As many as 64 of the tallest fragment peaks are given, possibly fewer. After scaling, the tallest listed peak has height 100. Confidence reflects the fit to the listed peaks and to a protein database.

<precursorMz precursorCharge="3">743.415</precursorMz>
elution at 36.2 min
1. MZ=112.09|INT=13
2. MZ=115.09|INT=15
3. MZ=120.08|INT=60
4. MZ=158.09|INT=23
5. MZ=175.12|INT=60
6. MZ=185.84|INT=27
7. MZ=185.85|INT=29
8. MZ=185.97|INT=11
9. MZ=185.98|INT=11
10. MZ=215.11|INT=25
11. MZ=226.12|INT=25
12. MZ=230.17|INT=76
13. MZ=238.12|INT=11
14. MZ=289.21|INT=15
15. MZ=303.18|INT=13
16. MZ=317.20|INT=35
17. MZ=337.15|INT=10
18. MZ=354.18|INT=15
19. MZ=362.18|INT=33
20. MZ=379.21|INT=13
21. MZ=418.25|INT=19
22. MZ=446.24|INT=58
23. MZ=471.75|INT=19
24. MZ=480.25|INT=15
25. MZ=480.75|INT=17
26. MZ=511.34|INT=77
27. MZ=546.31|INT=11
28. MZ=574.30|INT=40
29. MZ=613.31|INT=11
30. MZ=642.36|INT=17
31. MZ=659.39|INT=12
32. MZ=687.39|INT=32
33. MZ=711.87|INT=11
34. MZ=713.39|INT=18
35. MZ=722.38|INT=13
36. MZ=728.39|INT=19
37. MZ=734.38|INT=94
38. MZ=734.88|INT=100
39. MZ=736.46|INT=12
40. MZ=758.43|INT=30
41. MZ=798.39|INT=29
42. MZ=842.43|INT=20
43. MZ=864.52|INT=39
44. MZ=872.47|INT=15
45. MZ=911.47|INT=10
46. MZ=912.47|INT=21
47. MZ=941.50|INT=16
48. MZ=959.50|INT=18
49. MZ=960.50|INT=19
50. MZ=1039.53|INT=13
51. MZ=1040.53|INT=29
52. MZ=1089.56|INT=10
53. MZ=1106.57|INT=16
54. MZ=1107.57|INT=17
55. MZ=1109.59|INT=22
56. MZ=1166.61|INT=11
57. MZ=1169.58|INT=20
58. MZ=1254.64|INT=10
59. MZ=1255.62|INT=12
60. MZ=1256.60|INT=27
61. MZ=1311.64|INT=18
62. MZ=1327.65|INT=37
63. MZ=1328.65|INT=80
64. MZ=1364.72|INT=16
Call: (+229.16)-APLPQQPTGPAVEAPLEQR
Match confidence: 99%
Elemental formula: C96[13C]4H163N26[15N]O30; Bonds covered: 11 of 18; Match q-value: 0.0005; Source protein: Leucine-binding protein domain-containing protein (DQK91_20595, A0A6P1ZBK3); Position in protein: 32-50; Protein's organism: Oceanidesulfovibrio marinus; Neutral mass: 2227.223 Da
Peak identities: 175.12 [y1], 303.18 [y2], 642.36 [y5], 713.39 [y6], 842.43 [y7], 941.50 [y8], 1109.59 [y10], 1166.61 [y11], 1364.72 [y13], 511.34 [b3], 736.46 [b5], 864.52 [b6], 158.09 [y1-NH3], 226.12 [internal-GPA], 354.18 [internal-PQQ], 112.09 [immonium R-NH3], 230.17 [intact tag]
Apparently also in the isolation window: (+229.16)-SEQIANSFFGR/2 at m/z 742.89, with 379.21 [y3], 446.24 [b2], 574.30 [b3], 613.31 [y5], 687.39 [b4], 758.43 [b5], 798.39 [y7], 872.47 [b6], 911.47 [y8], 959.50 [b7], 1039.53 [y9], 1106.57 [b8]

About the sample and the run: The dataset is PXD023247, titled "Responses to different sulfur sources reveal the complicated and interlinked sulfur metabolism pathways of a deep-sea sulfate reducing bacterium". Organism(s): Oceanidesulfovibrio marinus. Sample details: run type: fraction series; strain: CS1; material: cells. The digesting enzyme was trypsin. MS2 spectra: HCD, acquired on Q Exactive Plus.